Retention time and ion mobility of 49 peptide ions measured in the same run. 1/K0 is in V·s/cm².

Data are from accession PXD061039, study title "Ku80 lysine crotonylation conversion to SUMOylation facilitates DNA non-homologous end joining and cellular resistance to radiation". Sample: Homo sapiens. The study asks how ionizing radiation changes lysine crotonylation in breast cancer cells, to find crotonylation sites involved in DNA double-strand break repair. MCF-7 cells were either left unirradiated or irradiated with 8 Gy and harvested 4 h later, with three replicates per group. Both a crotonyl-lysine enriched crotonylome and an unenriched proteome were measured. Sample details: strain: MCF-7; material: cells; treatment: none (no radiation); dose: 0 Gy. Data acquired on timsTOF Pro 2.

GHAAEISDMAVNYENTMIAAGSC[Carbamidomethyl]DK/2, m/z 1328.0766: 50.8 min, 1/K0 1.336
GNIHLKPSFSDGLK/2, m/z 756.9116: 20.4 min, 1/K0 1.055
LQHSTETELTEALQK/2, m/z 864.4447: 23.9 min, 1/K0 1.109
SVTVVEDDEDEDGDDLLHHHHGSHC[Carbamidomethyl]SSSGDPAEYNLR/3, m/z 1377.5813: 27.0 min, 1/K0 1.174
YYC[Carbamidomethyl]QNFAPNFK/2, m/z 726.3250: 32.4 min, 1/K0 1.002
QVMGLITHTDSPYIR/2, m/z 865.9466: 38.0 min, 1/K0 1.139
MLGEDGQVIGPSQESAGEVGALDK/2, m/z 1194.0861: 45.5 min, 1/K0 1.274
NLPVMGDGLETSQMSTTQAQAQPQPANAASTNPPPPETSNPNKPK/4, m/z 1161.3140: 41.2 min, 1/K0 1.174
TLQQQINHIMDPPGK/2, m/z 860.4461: 36.5 min, 1/K0 1.161
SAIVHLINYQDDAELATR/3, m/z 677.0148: 44.9 min, 1/K0 0.903
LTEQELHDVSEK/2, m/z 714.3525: 11.2 min, 1/K0 1.014
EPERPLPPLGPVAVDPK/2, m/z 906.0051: 40.0 min, 1/K0 1.126
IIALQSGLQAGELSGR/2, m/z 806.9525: 45.3 min, 1/K0 1.068
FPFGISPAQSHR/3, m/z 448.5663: 30.2 min, 1/K0 0.786
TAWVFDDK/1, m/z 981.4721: 31.0 min, 1/K0 1.175
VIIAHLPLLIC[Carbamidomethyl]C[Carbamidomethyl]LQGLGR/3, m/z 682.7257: 79.4 min, 1/K0 0.869
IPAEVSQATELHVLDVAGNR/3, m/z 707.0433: 49.6 min, 1/K0 0.966
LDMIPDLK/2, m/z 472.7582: 45.2 min, 1/K0 0.816
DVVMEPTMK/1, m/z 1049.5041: 22.8 min, 1/K0 1.216
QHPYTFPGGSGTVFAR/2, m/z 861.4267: 31.7 min, 1/K0 1.100
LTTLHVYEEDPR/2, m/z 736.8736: 20.7 min, 1/K0 1.043
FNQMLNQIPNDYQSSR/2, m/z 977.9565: 37.8 min, 1/K0 1.171
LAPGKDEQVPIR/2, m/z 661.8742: 12.1 min, 1/K0 0.991
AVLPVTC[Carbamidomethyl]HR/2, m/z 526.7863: 8.6 min, 1/K0 0.866
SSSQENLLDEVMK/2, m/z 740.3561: 48.9 min, 1/K0 1.003
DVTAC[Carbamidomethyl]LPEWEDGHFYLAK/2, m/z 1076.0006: 62.6 min, 1/K0 1.234
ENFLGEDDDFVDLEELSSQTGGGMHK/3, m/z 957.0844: 71.8 min, 1/K0 1.131
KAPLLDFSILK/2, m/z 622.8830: 56.8 min, 1/K0 0.939
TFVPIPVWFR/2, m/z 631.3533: 79.0 min, 1/K0 0.916
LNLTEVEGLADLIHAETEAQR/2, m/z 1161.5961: 78.9 min, 1/K0 1.343
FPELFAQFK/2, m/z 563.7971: 61.8 min, 1/K0 0.896
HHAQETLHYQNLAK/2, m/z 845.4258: 6.2 min, 1/K0 1.117
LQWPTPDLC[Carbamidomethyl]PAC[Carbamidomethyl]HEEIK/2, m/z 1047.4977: 47.4 min, 1/K0 1.198
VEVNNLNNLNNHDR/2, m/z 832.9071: 12.4 min, 1/K0 1.086
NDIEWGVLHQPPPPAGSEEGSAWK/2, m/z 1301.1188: 48.6 min, 1/K0 1.326
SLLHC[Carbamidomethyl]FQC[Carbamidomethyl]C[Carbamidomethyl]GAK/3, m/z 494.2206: 18.0 min, 1/K0 0.782
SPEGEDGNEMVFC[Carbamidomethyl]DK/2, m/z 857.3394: 23.6 min, 1/K0 1.063
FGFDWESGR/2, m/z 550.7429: 44.1 min, 1/K0 0.857
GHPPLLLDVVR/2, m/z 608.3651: 40.4 min, 1/K0 0.943
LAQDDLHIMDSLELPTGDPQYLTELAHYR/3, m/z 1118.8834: 78.4 min, 1/K0 1.126
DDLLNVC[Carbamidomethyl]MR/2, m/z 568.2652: 40.2 min, 1/K0 0.908
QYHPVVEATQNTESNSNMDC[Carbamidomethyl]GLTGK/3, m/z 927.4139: 23.7 min, 1/K0 0.999
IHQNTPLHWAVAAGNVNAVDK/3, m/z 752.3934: 31.5 min, 1/K0 0.941
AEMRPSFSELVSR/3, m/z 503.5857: 32.6 min, 1/K0 0.777
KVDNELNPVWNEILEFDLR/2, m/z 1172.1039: 81.7 min, 1/K0 1.271
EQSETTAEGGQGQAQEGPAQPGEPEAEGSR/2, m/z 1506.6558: 11.2 min, 1/K0 1.263
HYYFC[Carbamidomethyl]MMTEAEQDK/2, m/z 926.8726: 34.5 min, 1/K0 1.147
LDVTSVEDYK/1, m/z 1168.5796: 30.4 min, 1/K0 1.240
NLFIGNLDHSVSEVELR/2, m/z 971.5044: 57.6 min, 1/K0 1.207